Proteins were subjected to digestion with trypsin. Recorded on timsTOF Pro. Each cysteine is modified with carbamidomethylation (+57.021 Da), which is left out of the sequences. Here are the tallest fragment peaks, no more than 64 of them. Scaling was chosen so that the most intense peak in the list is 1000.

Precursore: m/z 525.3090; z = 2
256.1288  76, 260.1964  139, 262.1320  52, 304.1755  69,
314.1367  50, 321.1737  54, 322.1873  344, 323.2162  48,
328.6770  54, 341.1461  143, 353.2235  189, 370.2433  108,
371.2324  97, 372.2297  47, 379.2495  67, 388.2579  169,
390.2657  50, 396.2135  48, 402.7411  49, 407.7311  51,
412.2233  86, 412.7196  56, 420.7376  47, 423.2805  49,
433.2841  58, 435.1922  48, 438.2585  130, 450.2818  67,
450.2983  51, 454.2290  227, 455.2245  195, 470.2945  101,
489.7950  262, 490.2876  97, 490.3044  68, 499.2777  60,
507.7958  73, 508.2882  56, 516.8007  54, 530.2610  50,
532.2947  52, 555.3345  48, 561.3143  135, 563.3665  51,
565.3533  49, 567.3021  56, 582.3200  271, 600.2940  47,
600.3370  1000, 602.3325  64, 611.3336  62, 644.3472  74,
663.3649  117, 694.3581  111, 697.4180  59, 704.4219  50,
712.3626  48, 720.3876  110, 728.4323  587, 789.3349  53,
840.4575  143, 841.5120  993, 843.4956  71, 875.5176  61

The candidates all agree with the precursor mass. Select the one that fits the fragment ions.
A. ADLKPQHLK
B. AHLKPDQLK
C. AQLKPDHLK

B

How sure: 99%
Fragment annotation: 260.1964 y2; 304.1755 b3-H2O; 322.1873 b3; 341.1461 internal-PDQ; 370.2433 y3-H2O; 371.2324 y3-NH3; 388.2579 y3; 450.2818 b4; 454.2290 internal-PDQL; 489.7950 y8++; 516.8007 parent-NH3++; 582.3200 y5-H2O; 600.3370 y5; 644.3472 b6-H2O; 728.4323 y6; 841.5120 y7